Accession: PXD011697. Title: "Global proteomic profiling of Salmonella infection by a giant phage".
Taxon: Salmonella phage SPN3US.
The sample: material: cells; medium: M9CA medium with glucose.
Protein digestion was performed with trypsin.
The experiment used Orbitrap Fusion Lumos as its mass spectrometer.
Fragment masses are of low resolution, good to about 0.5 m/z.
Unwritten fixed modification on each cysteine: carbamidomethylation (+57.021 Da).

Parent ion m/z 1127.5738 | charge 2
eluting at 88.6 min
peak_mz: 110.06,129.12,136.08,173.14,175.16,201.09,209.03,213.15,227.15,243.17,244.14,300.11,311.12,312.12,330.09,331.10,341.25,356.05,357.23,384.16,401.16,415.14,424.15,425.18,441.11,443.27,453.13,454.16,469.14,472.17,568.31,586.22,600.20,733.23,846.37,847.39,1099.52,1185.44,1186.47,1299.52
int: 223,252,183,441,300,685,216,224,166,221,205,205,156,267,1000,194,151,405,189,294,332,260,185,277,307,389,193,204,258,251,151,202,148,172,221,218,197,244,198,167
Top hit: SLELIDEGVISHDLFNAPER
Confidence: confident
Elemental formula: C99H156N26O34; Theoretical neutral mass: 2253.1277 Da; Explained intensity: 58%; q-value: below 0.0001
Assignments: 110.06 = immonium H, 173.14 = a2+, 175.16 = y1+, 201.09 = b2+, 312.12 = b3-H2O+, 330.09 = b3+, 384.16 = y3-NH3+, 401.16 = y3+, 415.14 = a4+, 425.18 = b4-H2O+, 443.27 = b4+, 454.16 = y4-H2O+, 472.17 = y4+, 568.31 = y5-H2O+, 586.22 = y5+, 733.23 = y6+, 846.37 = y7+, 1185.44 = y10+, 1186.47 = y10+ isotope